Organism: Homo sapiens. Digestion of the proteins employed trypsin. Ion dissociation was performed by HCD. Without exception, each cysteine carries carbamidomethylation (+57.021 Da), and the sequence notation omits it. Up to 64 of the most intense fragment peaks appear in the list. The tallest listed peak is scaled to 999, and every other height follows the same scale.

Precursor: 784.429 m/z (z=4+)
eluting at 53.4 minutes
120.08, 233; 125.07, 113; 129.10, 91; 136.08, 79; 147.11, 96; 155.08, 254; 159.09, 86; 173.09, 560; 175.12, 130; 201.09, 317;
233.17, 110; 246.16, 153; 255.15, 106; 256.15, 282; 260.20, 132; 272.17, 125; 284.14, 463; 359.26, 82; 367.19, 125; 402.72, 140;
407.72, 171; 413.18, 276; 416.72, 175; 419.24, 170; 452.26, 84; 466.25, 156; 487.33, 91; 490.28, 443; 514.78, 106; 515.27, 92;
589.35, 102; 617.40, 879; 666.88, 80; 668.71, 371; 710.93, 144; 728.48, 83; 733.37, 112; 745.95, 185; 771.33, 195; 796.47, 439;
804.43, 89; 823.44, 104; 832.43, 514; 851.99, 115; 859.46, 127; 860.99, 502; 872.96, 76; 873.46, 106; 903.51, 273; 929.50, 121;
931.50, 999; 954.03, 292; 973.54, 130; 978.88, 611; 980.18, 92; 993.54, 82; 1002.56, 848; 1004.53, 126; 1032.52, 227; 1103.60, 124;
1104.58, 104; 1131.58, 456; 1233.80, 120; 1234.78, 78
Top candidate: AEPSSFRASVVPWETAADVRLHLQQVLK
Posterior probability: 90%
Not ruled out: none
PTMs: none
Formula: C141H224N40O41
Explained intensity: 56%
Protein match: Phosphoethanolamine/phosphocholine phosphatase (PHOSPHO1, Q8TCT1)
Protein positions: 238-265
Precursor neutral mass: 3133.687 Da
Residues whose order the peaks leave open: A1-E2, P3-V10, A16-D18, V19-H22, L23-Q24
Identified fragments: 120.08 -> F immonium, 129.10 -> y1-H2O, 147.11 -> y1, 159.09 -> W immonium, 173.09 -> a2, 201.09 -> b2, 256.15 -> PW-CO internal, 260.20 -> y2, 284.14 -> PW internal, 359.26 -> y3, 413.18 -> PWE internal, 487.33 -> y4, 617.40 -> y10²⁺, 668.71 -> y17³⁺, 728.48 -> y6, 745.95 -> y13²⁺, 796.47 -> y14²⁺, 851.99 -> y15-H2O²⁺, 860.99 -> y15²⁺, 954.03 -> y16²⁺, 978.88 -> y26³⁺, 993.54 -> y17-H2O²⁺, 1002.56 -> y17²⁺, 1032.52 -> b10, 1103.60 -> a11, 1131.58 -> b11, 1233.80 -> y10